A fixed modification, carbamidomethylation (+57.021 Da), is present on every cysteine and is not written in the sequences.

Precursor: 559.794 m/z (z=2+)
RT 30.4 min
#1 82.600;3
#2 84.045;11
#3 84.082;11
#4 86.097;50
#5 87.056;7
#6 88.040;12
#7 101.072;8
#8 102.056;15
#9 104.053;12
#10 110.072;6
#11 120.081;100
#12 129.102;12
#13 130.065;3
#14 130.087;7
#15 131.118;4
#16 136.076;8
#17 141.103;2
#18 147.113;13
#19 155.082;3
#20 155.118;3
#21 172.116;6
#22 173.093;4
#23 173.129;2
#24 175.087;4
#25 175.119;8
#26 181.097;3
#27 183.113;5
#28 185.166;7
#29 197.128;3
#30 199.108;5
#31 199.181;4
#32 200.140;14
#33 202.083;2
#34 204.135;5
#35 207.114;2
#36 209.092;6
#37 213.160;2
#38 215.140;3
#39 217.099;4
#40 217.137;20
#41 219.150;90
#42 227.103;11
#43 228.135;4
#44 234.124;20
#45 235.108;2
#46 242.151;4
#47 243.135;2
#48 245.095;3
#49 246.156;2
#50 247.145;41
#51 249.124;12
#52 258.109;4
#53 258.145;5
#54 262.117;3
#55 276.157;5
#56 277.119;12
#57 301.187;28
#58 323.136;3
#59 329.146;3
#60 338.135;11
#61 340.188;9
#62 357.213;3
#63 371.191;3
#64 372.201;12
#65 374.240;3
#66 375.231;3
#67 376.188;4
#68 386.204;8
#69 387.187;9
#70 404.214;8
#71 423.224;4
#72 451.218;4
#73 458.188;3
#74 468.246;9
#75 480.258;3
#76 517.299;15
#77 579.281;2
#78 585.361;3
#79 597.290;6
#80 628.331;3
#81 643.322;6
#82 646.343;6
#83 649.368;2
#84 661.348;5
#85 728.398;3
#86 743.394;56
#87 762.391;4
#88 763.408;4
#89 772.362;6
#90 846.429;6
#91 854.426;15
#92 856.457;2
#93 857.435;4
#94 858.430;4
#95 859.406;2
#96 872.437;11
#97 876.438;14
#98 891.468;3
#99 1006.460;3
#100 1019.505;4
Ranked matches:
1. VFEPELQEK (confident, 99%)
PTMs: none
Monoisotopic mass: 1117.5655 Da
Cleavages seen: 8 of 8
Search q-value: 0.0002
Assigned peaks: y1 at 147.11 | y2 at 276.16 | y3 at 404.21 | y4 at 517.30 | y5 at 646.34 | y6 at 743.39 | y6++ at 372.20 | y7 at 872.44 | y8 at 1019.51 | b2 at 247.15 | b3 at 376.19 | y1-H2O at 129.10 | y1-NH3 at 130.09 | y2-H2O at 258.15 | y3-H2O at 386.20 | y3-NH3 at 387.19 | y5-H2O at 628.33 | y7-H2O at 854.43 | a2 at 219.15 | int EP-CO at 199.11 | int EP-H2O at 209.09 | int EL-CO at 215.14 | int EP at 227.10 | int LQ at 242.15 | int EL at 243.14 | int FE-CO at 249.12 | int QE at 258.11 | int FE at 277.12 | int PEL at 340.19 | int ELQ at 371.19 | int PELQ at 468.25 | int PELQE at 597.29 | imm E-H2O at 84.05 | imm K-NH3 at 84.08 | imm L/I at 86.10 | imm Q at 101.07 | imm E at 102.06 | imm F at 120.08

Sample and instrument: The digesting enzyme was trypsin. Method used for fragmentation: HCD.